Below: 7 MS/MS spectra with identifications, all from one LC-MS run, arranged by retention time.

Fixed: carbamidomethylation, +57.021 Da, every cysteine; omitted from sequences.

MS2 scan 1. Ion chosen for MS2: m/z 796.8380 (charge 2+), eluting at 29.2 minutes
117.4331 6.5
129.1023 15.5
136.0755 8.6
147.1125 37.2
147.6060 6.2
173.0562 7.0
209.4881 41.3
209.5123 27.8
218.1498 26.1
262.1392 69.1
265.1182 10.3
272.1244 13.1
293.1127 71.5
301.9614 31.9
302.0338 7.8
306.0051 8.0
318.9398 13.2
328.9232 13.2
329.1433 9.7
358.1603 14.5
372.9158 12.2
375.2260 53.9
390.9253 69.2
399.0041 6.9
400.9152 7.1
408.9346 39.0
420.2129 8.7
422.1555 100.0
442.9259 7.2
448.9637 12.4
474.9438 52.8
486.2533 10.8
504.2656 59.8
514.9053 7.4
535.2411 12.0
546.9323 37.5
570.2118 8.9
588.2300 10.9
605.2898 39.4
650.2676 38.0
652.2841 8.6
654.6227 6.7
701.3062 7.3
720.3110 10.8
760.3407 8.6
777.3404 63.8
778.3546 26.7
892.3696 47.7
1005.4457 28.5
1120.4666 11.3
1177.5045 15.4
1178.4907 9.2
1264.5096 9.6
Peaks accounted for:
| m/z | ion |
|---|---|
| 147.1125 | y1 |
| 218.1498 | y2 |
| 605.2898 | y6 |
| 720.3110 | y7 |
| 777.3404 | y8 |
| 892.3696 | y9 |
| 1005.4457 | y10 |
| 1120.4666 | y11 |
| 1177.5045 | y12 |
| 1264.5096 | y13 |
| 272.1244 | b3 |
| 329.1433 | b4 |
| 588.2300 | b7 |
| 701.3062 | b8 |
| 652.2841 | y14-H2O(2+) |
| 570.2118 | b7-H2O |
| 129.1023 | a2 |
Candidate sequences:
#1 VGDGSGDLDGN[Deamidated]GESNAK (0.95)
Modified residues: deamidation on N11

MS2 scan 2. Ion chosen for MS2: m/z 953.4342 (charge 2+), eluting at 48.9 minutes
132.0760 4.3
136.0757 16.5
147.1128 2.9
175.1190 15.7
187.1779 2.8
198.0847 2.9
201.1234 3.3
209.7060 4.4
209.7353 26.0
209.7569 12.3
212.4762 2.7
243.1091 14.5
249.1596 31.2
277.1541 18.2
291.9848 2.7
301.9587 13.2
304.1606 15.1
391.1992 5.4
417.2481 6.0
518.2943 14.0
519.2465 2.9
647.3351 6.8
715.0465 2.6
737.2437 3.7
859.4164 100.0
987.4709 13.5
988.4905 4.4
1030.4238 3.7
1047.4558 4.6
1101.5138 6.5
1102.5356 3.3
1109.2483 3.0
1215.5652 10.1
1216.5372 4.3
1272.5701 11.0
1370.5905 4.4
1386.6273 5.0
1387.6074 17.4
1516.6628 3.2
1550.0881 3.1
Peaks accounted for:
| m/z | ion |
|---|---|
| 175.1190 | y1 |
| 304.1606 | y2 |
| 417.2481 | y3 |
| 518.2943 | y4 |
| 647.3351 | y5 |
| 859.4164 | y7 |
| 987.4709 | y8 |
| 1101.5138 | y9 |
| 1215.5652 | y10 |
| 1272.5701 | y11 |
| 1387.6074 | y12 |
| 277.1541 | b2 |
| 391.1992 | b3 |
| 519.2465 | b4 |
| 1047.4558 | b9 |
| 1370.5905 | y12-NH3 |
| 1030.4238 | b9-NH3 |
| 249.1596 | a2 |
| 243.1091 | int NQ |
| 136.0757 | imm Y |
Candidate sequences:
#1 LYNQN[Deamidated]GNNQPDETLER (0.90)
Modified residues: deamidation on N5

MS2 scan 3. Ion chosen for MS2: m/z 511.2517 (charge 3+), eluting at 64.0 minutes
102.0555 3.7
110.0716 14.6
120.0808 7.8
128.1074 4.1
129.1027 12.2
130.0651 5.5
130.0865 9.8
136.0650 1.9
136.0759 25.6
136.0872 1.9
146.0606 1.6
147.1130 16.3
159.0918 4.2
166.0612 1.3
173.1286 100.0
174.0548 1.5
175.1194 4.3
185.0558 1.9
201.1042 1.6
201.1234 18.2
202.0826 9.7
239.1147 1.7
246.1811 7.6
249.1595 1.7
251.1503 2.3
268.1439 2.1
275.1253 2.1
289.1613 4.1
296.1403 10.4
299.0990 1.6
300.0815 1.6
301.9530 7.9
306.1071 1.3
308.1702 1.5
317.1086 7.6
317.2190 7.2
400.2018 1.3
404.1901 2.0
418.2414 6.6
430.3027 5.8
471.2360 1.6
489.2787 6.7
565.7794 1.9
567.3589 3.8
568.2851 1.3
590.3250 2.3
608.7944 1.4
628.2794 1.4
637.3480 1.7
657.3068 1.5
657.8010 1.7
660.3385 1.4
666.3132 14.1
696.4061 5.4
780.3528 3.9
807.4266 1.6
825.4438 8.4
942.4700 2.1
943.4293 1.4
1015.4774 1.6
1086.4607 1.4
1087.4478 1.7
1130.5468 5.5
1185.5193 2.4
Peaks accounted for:
| m/z | ion |
|---|---|
| 147.1130 | y1 |
| 246.1811 | y2 |
| 317.2190 | y3 |
| 430.3027 | y4 |
| 567.3589 | y5 |
| 696.4061 | y6 |
| 825.4438 | y7 |
| 1130.5468 | y9 |
| 565.7794 | y9(2+) |
| 666.3132 | y11(2+) |
| 201.1234 | b2 |
| 129.1027 | y1-H2O |
| 130.0865 | y1-NH3 |
| 807.4266 | y7-H2O |
| 657.3068 | y11-H2O(2+) |
| 657.8010 | y11-NH3(2+) |
| 173.1286 | a2 |
| 202.0826 | int SN |
| 251.1503 | int HL |
| 299.0990 | int SND-H2O |
| 306.1071 | int DW[Trp->Kynurenin] |
| 317.1086 | int SND |
| 102.0555 | imm E |
| 110.0716 | imm H |
| 159.0918 | imm W |
Candidate sequences:
#1 SLSNDW[Trp->Kynurenin]EEHLAVK (0.90)
Modified residues: oxidation to kynurenine on W6

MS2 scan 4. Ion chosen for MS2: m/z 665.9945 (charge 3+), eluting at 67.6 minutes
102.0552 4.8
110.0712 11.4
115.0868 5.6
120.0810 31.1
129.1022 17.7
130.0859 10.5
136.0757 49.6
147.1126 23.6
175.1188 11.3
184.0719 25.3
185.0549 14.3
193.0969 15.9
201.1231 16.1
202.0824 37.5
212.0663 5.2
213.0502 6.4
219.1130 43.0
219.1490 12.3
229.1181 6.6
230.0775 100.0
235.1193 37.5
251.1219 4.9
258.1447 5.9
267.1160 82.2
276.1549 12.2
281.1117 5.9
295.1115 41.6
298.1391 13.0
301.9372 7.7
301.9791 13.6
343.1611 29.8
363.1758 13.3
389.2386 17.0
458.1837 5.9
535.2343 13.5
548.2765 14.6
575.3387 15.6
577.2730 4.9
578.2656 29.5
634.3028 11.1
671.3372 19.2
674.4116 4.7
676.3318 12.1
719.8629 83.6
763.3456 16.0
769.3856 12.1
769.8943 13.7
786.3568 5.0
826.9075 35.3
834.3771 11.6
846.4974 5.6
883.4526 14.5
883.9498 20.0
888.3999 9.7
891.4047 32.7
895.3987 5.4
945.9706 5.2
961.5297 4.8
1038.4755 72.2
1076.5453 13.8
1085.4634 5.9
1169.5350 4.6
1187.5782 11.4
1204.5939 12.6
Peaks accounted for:
| m/z | ion |
|---|---|
| 147.1126 | y1 |
| 276.1549 | y2 |
| 389.2386 | y3 |
| 575.3387 | y5 |
| 674.4116 | y6 |
| 846.4974 | y8 |
| 961.5297 | y9 |
| 1076.5453 | y10 |
| 1204.5939 | y11 |
| 671.3372 | y12(2+) |
| 719.8629 | y13(2+) |
| 769.3856 | y14(2+) |
| 826.9075 | y15(2+) |
| 883.4526 | y16(2+) |
| 230.0775 | b2 |
| 343.1611 | b3 |
| 458.1837 | b4 |
| 129.1022 | y1-H2O |
| 130.0859 | y1-NH3 |
| 258.1447 | y2-H2O |
| 1187.5782 | y11-NH3 |
| 212.0663 | b2-H2O |
| 213.0502 | b2-NH3 |
| 202.0824 | a2 |
| 363.1758 | int PHQ |
| 102.0552 | imm E |
| 110.0712 | imm H |
| 769.8943 | y14(2+)+i |
| 883.9498 | y16(2+)+i |
Candidate sequences:
#1 NDIDVPHQN[Deamidated]DTAVSVLEK selected as M+1 (0.90)
Modified residues: deamidation on N9

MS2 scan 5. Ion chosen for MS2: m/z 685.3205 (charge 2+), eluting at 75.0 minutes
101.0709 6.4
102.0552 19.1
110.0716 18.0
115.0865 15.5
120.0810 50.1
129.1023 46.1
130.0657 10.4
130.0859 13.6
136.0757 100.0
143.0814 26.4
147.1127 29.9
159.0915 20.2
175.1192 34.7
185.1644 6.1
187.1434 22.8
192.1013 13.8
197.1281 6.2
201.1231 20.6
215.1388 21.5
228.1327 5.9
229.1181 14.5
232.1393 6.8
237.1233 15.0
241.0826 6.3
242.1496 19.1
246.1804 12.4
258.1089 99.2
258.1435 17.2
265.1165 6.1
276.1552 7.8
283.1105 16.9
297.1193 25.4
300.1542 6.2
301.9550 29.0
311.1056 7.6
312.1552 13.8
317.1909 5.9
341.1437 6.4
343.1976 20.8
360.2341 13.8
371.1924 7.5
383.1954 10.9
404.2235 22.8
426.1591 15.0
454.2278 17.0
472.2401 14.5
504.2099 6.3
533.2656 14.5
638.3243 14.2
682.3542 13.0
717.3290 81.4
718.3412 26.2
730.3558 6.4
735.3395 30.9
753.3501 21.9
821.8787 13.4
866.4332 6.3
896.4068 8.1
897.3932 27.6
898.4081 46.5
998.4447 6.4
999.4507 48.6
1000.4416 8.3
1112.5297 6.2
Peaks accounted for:
| m/z | ion |
|---|---|
| 175.1192 | y1 |
| 317.1909 | y3 |
| 404.2235 | y4 |
| 533.2656 | y5 |
| 735.3395 | y6 |
| 898.4081 | y7 |
| 999.4507 | y8 |
| 1112.5297 | y9 |
| 143.0814 | b2 |
| 258.1089 | b3 |
| 371.1924 | b4 |
| 472.2401 | b5 |
| 717.3290 | y6-H2O |
| 454.2278 | b5-H2O |
| 115.0865 | a2 |
| 343.1976 | a4 |
| 187.1434 | int LT-CO |
| 197.1281 | int LT-H2O |
| 201.1231 | int DL-CO |
| 215.1388 | int LT |
| 229.1181 | int DL |
| 237.1233 | int TY-CO |
| 265.1165 | int TY |
| 300.1542 | int ADL |
| 102.0552 | imm E |
| 136.0757 | imm Y |
| 159.0915 | imm W |
Candidate sequences:
#1 AADLTYW[Oxidation]ESAAR (0.90)
Modified residues: oxidation on W7

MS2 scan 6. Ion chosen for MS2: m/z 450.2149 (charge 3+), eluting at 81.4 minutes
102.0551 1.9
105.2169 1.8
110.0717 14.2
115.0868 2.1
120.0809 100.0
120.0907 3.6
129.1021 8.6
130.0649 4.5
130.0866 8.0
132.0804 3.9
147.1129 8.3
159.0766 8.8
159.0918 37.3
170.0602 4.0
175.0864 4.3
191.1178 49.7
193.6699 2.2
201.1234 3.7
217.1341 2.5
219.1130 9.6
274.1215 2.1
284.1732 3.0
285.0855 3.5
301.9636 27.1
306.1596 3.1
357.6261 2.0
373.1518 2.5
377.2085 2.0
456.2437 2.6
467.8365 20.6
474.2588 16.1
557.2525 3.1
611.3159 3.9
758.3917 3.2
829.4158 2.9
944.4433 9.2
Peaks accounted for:
| m/z | ion |
|---|---|
| 147.1129 | y1 |
| 377.2085 | y3 |
| 474.2588 | y4 |
| 611.3159 | y5 |
| 306.1596 | y5(2+) |
| 758.3917 | y6 |
| 829.4158 | y7 |
| 944.4433 | y8 |
| 219.1130 | b2 |
| 129.1021 | y1-H2O |
| 130.0866 | y1-NH3 |
| 456.2437 | y4-H2O |
| 557.2525 | y9-NH3(2+) |
| 191.1178 | a2 |
| 373.1518 | int WDA |
| 102.0551 | imm E |
| 110.0717 | imm H |
| 120.0809 | imm F |
| 159.0918 | imm W |
Candidate sequences:
#1 AFWDAFHPTEK (0.99)
Modified residues: none

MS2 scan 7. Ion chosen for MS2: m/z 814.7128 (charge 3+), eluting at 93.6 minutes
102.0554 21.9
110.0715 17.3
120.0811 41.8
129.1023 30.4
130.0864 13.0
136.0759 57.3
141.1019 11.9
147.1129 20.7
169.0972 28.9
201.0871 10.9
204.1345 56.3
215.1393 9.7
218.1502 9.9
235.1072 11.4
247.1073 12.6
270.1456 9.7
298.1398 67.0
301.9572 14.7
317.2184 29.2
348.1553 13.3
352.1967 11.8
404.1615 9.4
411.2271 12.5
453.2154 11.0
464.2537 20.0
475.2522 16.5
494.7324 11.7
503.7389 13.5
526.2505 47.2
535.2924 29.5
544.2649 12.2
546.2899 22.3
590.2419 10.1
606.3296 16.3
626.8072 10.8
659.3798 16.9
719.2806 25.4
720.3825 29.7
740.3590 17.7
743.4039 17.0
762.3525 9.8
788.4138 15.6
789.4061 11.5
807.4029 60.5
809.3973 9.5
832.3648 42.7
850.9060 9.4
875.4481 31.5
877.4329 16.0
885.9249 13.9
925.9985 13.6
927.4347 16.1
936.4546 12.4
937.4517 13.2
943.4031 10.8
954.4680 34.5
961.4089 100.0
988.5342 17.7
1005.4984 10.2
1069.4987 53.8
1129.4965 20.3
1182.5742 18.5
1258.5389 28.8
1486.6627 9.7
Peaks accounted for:
| m/z | ion |
|---|---|
| 147.1129 | y1 |
| 204.1345 | y2 |
| 317.2184 | y3 |
| 464.2537 | y4 |
| 535.2924 | y5 |
| 606.3296 | y6 |
| 807.4029 | y8 |
| 954.4680 | y9 |
| 1069.4987 | y10 |
| 1182.5742 | y11 |
| 740.3590 | y14(2+) |
| 404.1615 | b3 |
| 590.2419 | b4 |
| 719.2806 | b5 |
| 832.3648 | b6 |
| 961.4089 | b7 |
| 1129.4965 | b9 |
| 1258.5389 | b10 |
| 1486.6627 | b12 |
| 129.1023 | y1-H2O |
| 130.0864 | y1-NH3 |
| 743.4039 | y8-CH4SO |
| 936.4546 | y9-H2O |
| 937.4517 | y9-NH3 |
| 1005.4984 | y10-CH4SO |
| 526.2505 | y10-H2O(2+) |
| 943.4031 | b7-H2O |
| 141.1019 | int PA-CO |
| 169.0972 | int PA |
| 201.0871 | int AE |
| 235.1072 | int FS |
| 298.1398 | int EPA |
| 411.2271 | int IEPA |
| 102.0554 | imm E |
| 120.0811 | imm F |
Candidate sequences:
#1 KCDWEIEPAELDFSNAAM[Oxidation]IGK selected as M+2 (0.99)
Modified residues: oxidation on M18; From protein: Serine/threonine-protein kinase VIK (VIK, Q9XI87); Protein positions: 150-170

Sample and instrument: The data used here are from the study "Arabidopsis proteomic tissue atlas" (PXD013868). Sample organism: Arabidopsis thaliana. Conditions of this sample: strain: Columbia-0; genotype: wild type. The proteins had been digested by trypsin. Instrument: Q Exactive HF; fragmentation: HCD.